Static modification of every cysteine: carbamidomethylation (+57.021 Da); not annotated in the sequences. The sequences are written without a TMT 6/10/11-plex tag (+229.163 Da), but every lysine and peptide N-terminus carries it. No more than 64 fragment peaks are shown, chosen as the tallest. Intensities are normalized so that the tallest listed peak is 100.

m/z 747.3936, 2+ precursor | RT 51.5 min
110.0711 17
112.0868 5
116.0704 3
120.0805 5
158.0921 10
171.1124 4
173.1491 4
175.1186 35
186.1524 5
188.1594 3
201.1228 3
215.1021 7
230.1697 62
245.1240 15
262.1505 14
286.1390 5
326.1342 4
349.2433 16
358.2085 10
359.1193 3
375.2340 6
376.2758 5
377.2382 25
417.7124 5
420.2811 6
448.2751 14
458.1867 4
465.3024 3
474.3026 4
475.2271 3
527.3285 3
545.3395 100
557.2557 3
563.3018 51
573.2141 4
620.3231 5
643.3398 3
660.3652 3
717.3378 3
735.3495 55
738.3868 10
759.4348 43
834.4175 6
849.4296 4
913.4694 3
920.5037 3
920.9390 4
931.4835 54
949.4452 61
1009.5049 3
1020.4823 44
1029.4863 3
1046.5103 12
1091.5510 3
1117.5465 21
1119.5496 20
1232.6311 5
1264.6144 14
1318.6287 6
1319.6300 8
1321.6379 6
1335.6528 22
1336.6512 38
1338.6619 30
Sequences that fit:
- FADGDVDAVLSR | 0.99
Molecular formula: C62[13C]4H105N16[15N]O22
Precursor error: +0.1 ppm
Explained intensity: 79%
Backbone bonds with an ion: 11 of 11
Protein match: Cytosolic 10-formyltetrahydrofolate dehydrogenase (Aldh1l1, Q8R0Y6)
Protein positions: 815-826
Taxon: Mus musculus
Observed mass: 1492.773 Da
Marked peaks: 545.3395 y5, 230.1697 whole tag, 949.4452 b7, 735.3495 b5, 931.4835 y9, 563.3018 b3, 1020.4823 b8, 759.4348 y7, 175.1186 y1, 377.2382 b1, 1117.5465 y11, 1119.5496 b9, 349.2433 a1, 245.1240 y2-NH3, 448.2751 b2, 262.1505 y2, 1046.5103 y10, 358.2085 y3-NH3, 738.3868 precursor-H2O++, 158.0921 y1-NH3, 215.1021 internal DV, 834.4175 b6, 375.2340 y3, 420.2811 a2, 112.0868 imm(R-NH3), 620.3231 b4, 1232.6311 b10, 120.0805 imm(F), 286.1390 internal VDA, 171.1124 internal AV, 474.3026 y4, 1091.5510 a9, 201.1228 internal LS, 660.3652 y6, 527.3285 y5-H2O, 717.3378 b5-H2O, 913.4694 y9-H2O, 359.1193 internal ADGD, 643.3398 y6-NH3, 1029.4863 y10-NH3

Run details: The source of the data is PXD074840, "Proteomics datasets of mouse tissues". Sample from Mus musculus. Recorded for this sample: strain: C57BL/6N; sex: male and female mixed in TMT set. The sample was digested using trypsin. Which instrument and fragmentation? Orbitrap Exploris 240 and HCD.